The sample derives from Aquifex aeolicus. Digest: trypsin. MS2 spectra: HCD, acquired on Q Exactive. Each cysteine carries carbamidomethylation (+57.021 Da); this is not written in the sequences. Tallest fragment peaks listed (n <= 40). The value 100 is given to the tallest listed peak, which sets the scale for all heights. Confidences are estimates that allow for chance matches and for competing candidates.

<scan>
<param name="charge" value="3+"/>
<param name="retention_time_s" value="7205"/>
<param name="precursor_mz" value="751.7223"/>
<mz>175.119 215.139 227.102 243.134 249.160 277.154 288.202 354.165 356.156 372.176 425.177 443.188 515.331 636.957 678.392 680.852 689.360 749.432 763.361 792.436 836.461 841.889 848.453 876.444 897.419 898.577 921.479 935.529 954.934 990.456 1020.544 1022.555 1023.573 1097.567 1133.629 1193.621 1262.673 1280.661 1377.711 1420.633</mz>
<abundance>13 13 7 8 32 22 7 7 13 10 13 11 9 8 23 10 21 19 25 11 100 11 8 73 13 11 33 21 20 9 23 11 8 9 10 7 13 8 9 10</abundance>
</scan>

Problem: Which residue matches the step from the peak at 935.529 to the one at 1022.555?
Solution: The gap is 87.026, which matches serine (S), residue mass 87.032.

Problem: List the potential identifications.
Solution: KEVYDGAIPSGNSVSAYNLIR
Match confidence: 99%

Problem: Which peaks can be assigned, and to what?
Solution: [(175.12, "y1"), (288.20, "y2"), (356.16, "int. PSGN"), (443.19, "int. PSGNS"), (515.33, "y4"), (678.39, "y5"), (680.85, "y13-NH3++"), (689.36, "y13++"), (749.43, "y6"), (763.36, "b7"), (836.46, "y7"), (848.45, "a8"), (876.44, "b8"), (935.53, "y8"), (1022.56, "y9"), (1193.62, "y11"), (1280.66, "y12"), (1377.71, "y13")]

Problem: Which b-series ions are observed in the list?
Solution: b7 and b8.

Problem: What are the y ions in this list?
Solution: y1, y2, y4, y5, y6, y7, y8, y9, y11, y12 and y13.

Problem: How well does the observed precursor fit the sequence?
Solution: Taking 751.7218 as the calculated m/z, the error equals +0.6 ppm.

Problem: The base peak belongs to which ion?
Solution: The peak at m/z 836.461 is the ion y7, which here means the last 7 residues (SAYNLIR), charge 1+.